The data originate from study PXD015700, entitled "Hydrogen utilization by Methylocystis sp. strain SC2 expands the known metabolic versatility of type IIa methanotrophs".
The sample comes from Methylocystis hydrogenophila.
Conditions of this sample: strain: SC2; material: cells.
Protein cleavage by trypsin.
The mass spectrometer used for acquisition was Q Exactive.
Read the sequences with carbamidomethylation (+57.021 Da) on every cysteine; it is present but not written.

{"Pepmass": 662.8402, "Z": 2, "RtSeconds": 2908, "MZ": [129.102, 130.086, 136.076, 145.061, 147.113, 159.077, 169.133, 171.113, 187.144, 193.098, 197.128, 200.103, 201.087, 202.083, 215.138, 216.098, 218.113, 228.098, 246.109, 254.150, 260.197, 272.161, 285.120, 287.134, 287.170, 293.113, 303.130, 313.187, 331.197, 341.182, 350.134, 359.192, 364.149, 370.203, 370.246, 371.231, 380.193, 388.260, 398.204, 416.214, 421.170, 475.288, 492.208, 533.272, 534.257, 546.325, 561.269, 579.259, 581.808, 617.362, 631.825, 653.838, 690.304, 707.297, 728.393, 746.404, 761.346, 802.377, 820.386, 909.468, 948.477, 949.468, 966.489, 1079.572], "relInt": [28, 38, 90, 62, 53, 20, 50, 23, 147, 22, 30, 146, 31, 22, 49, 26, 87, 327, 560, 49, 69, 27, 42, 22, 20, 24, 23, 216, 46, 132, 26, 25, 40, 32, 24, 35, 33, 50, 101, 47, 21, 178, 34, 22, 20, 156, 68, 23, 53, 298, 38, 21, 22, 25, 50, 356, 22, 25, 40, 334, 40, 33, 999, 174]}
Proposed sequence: SGTLGYEAASQLK
How sure: almost certain
Elemental formula: C57H93N15O21
Theoretical neutral mass: 1323.6670 Da
Mass error: -0.9 ppm
Matched intensity: 86%
Bonds covered: 11 of 12
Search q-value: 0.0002
Labelled peaks:
- y1-H2O, 129.102
- y1-NH3, 130.086
- Y immonium, 136.076
- b2, 145.061
- y1, 147.113
- internal GT, 159.077
- internal LG, 171.113
- internal TL-CO, 187.144
- internal TL-H2O, 197.128
- internal EA, 201.087
- internal TL, 215.138
- internal SQ, 216.098
- a3, 218.113
- b3-H2O, 228.098
- b3, 246.109
- internal GTL-H2O, 254.150
- y2, 260.197
- internal GTL, 272.161
- internal ASQ, 287.134
- internal YE, 293.113
- a4, 331.197
- b4-H2O, 341.182
- internal GYE, 350.134
- b4, 359.192
- internal YEA, 364.149
- y3-H2O, 370.246
- y3-NH3, 371.231
- y3, 388.260
- b5-H2O, 398.204
- b5, 416.214
- internal GYEA, 421.170
- y4, 475.288
- y5, 546.325
- b6-H2O, 561.269
- y11-H2O(2+), 581.808
- y6, 617.362
- precursor-H2O(2+), 653.838
- b7-H2O, 690.304
- y7-H2O, 728.393
- y7, 746.404
- b8-H2O, 761.346
- y8, 909.468
- y9-H2O, 948.477
- y9-NH3, 949.468
- y9, 966.489
- y10, 1079.572